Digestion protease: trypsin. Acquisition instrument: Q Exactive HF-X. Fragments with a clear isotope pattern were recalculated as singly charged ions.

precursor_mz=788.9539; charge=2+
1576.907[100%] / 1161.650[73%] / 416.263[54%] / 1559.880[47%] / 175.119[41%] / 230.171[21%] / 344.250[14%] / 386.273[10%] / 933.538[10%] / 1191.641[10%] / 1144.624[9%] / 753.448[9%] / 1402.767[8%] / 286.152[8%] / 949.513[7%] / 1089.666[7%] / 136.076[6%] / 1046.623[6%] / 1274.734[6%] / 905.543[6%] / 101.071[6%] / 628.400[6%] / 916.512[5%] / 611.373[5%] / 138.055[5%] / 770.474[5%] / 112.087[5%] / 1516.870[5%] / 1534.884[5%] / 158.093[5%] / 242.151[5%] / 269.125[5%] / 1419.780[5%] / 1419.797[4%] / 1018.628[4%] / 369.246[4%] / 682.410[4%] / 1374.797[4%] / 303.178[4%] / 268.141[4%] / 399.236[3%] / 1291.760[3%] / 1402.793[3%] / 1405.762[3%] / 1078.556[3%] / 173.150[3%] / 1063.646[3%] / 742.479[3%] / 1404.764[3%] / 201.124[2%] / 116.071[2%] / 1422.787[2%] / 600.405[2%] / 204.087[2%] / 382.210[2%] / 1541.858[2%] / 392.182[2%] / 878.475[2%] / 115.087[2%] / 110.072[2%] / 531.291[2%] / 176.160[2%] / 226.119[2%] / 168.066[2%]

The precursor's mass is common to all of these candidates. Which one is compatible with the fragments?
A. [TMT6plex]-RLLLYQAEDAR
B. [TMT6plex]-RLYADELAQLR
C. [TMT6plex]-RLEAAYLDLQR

Choose C, [TMT6plex]-RLEAAYLDLQR. Series b and y, matched ions: 5 for A, 7 for B and 16 for C.

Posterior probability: 99%
Fragment assignments: prec = 1576.907; b8 = 1161.650; y3 = 416.263; y1 = 175.119; whole tag = 230.171; b1 = 386.273; b6 = 933.538; y10 = 1191.641; b8-NH3 = 1144.624; b5-NH3 = 753.448; y2-NH3 = 286.152; y8 = 949.513; immonium Y = 136.076; b7 = 1046.623; b9 = 1274.734; a6 = 905.543; immonium Q = 101.071; b3 = 628.400; b6-NH3 = 916.512; b3-NH3 = 611.373; b5 = 770.474; immonium R-NH3 = 112.087; y1-NH3 = 158.093; int(LQ) = 242.151; a7 = 1018.628; b4-NH3 = 682.410; a10 = 1374.797; y2 = 303.178; y3-NH3 = 399.236; b10 = 1402.793; y9 = 1078.556; a5 = 742.479; a3 = 600.405; int(YLD) = 392.182; y7 = 878.475; y4 = 531.291